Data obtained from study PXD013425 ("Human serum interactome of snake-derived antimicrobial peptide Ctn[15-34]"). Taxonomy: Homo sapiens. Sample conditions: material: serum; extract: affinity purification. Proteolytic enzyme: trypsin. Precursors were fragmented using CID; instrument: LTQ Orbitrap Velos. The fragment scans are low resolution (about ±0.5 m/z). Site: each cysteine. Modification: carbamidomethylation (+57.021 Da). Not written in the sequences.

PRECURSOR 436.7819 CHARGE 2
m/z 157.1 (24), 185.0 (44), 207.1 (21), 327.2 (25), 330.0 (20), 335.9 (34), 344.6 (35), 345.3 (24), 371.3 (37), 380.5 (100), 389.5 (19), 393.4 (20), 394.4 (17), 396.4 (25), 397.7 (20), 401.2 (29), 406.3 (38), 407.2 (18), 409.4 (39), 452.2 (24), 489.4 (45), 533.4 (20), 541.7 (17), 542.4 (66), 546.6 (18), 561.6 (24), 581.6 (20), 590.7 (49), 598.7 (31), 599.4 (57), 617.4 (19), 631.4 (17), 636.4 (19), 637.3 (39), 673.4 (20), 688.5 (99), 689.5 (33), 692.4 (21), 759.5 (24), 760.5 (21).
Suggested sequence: LAAQTIKK (confidence 0.99)
Modifications: none; Chemical formula: C39H73N11O11; Calculated monoisotopic mass: 871.5491 Da; Precursor error: +0.2 ppm; Explained intensity: 27%; Order not fixed by the main ion series: T5-K8
Peak labels: a_2+ (157.1), y_7++ (380.5), y_4+ (489.4), y_5+ (617.4), y_6+ (688.5), y_6+ isotope (689.5), y_7+ (759.5)